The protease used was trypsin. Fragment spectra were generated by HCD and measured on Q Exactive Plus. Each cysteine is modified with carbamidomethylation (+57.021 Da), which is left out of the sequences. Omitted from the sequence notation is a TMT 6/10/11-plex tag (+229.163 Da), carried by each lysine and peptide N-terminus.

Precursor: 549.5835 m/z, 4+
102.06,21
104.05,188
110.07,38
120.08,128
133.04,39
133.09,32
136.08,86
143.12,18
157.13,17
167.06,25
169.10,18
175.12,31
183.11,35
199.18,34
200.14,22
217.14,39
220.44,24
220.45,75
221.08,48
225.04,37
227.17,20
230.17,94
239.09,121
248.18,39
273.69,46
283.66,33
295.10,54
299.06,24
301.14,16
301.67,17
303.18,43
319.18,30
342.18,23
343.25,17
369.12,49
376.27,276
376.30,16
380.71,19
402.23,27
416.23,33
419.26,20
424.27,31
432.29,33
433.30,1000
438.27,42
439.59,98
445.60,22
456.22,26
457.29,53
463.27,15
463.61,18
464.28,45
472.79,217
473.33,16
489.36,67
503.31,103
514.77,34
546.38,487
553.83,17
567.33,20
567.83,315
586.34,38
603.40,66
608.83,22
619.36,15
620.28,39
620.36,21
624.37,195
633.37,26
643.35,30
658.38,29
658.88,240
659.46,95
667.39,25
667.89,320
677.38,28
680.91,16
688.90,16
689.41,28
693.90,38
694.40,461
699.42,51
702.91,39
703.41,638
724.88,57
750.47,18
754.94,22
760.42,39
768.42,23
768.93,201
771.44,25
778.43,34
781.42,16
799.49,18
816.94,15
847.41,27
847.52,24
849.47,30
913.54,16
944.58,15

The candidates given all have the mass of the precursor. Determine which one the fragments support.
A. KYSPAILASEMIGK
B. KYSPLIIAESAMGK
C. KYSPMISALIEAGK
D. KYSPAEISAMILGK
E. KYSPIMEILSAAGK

Answer: D (KYSPAEISAMILGK). The counts of b and y ions that match are 6 for A, 3 for B, 4 for C, 12 for D and 3 for E.

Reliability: 0.99
Interpreted peaks: 433.30 = y2; 703.41 = b9²⁺; 546.38 = y3; 694.40 = b9-H2O²⁺; 667.89 = b8²⁺; 567.83 = b6²⁺; 376.27 = y1; 658.88 = b8-H2O²⁺; 768.93 = b10²⁺; 624.37 = b7²⁺; 104.05 = M immonium; 503.31 = b5²⁺; 659.46 = y4; 230.17 = intact tag; 136.08 = Y immonium; 273.69 = y3²⁺; 760.42 = b10-NH3²⁺; 199.18 = int(IL-CO); 102.06 = E immonium; 419.26 = b3²⁺; 227.17 = int(IL); 169.10 = int(PA)
Likely also present: INELVNLAMDQR, 3+, precursor 548.97. Ions: 175.12 = y1; 303.18 = y2; 457.29 = b2; 586.34 = b3; 620.28 = y5; 699.42 = b4; 847.41 = y7